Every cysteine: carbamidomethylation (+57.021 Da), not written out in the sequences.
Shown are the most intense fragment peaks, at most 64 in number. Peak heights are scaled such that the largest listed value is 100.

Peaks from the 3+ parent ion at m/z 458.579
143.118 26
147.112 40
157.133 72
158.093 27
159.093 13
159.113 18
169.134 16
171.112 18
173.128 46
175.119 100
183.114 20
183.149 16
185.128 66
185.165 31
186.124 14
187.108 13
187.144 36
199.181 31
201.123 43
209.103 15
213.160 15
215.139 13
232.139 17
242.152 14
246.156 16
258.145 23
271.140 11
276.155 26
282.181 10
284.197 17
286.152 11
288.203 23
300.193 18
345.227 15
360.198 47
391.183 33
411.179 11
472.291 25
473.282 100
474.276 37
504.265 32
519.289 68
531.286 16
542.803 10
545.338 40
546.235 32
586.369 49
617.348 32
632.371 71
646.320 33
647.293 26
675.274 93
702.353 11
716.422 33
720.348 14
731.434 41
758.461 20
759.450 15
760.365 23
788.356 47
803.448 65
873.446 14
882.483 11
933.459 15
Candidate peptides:
1. REMEELILQGR 99%
Modified residues: none | Share of listed intensity explained: 29% | Species: Cupriavidus metallidurans | Stretches of unproven order: R1-E2
What each peak is: {"y1-NH3": 158.09, "y1": 175.12, "b3 2+": 209.10, "y2": 232.14, "b2": 286.15, "y3": 360.20, "y4": 473.28, "b4": 546.24, "y5": 586.37, "b5": 675.27, "a6": 760.37, "b6": 788.36}
Probably mixed in: ISVLIDEK (2+), giving y1 147.11, b2 201.12, y2 276.16, b3 300.19, y3 391.18, y4 504.27, y5 617.35, y6 716.42, y7 803.45

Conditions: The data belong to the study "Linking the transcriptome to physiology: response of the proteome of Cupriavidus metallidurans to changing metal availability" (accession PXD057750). The biological source of the sample is Cupriavidus metallidurans CH34. Sample details: medium: Tris-buffered mineral salt medium with sodium gluconate. Proteins were subjected to digestion with trypsin. Measured on Orbitrap Exploris 480 (HCD).